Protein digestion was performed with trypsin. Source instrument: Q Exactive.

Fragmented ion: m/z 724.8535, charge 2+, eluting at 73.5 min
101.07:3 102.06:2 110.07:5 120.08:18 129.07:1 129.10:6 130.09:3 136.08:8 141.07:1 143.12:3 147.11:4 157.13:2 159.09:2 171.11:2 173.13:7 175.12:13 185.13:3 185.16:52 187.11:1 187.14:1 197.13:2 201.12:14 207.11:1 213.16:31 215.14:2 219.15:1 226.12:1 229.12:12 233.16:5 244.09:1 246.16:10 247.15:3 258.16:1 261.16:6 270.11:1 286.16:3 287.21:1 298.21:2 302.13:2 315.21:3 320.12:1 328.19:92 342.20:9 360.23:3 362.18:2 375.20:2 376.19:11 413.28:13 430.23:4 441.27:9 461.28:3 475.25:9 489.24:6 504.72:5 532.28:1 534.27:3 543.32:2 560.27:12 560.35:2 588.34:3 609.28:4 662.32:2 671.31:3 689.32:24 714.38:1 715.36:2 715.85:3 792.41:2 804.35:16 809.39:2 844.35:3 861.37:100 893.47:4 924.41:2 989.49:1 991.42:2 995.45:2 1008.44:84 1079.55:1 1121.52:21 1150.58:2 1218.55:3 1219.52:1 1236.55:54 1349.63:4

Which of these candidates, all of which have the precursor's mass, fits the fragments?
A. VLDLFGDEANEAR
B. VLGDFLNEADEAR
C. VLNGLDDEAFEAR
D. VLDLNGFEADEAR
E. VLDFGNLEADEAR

(A)
Counting the matched b and y ions gives 17 for A, 8 for B, 6 for C, 11 for D and 10 for E.

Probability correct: 99%
Peaks accounted for: 175.12: y1, 246.16: y2, 375.20: y3, 489.24: y4, 560.27: y5, 689.32: y6, 804.35: y7, 861.37: y8, 1008.44: y9, 504.72: y9^2, 1121.52: y10, 1236.55: y11, 1349.63: y12, 213.16: b2, 328.19: b3, 441.27: b4, 588.34: b5, 671.31: y6-H2O, 844.35: y8-NH3, 991.42: y9-NH3, 1218.55: y11-H2O, 1219.52: y11-NH3, 185.16: a2, 413.28: a4, 560.35: a5, 715.85: parent-H2O^2, 201.12: internal LD-CO, 229.12: internal LD, 233.16: internal LF-CO, 244.09: internal NE, 261.16: internal LF, 320.12: internal FGD, 342.20: internal LDL, 376.19: internal DLF, 102.06: immonium E, 120.08: immonium F